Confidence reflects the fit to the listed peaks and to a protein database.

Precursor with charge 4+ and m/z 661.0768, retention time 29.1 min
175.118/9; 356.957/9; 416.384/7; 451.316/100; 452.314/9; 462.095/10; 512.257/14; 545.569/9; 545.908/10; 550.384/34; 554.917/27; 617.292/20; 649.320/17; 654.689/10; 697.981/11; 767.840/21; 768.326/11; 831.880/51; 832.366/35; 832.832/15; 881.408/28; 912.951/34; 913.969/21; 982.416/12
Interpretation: [TMTpro]-AHQDNPHEGEDQVSDQVK[TMTpro]
Probability: 0.90
Other possibilities: n/a
Modifications: a TMTpro tag on the N-terminus and a TMTpro tag on K18
Error: -9.2 ppm
Neutral mass: 2640.278 Da
What each peak is:
  451.316 y_1
  550.384 y_2
  554.917 b_12+++
  617.292 b_8++
  697.981 b_16+++
  767.840 b_11++
  831.880 b_12++
  881.408 b_13++
  982.416 b_15++

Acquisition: Species listed for the study: Homo sapiens and Bos taurus. Experimental condition: strain: Expi293; material: cell line tryptic peptides; treatment: Tris quench. Protein cleavage by trypsin. These are HCD spectra acquired on Orbitrap Ascend.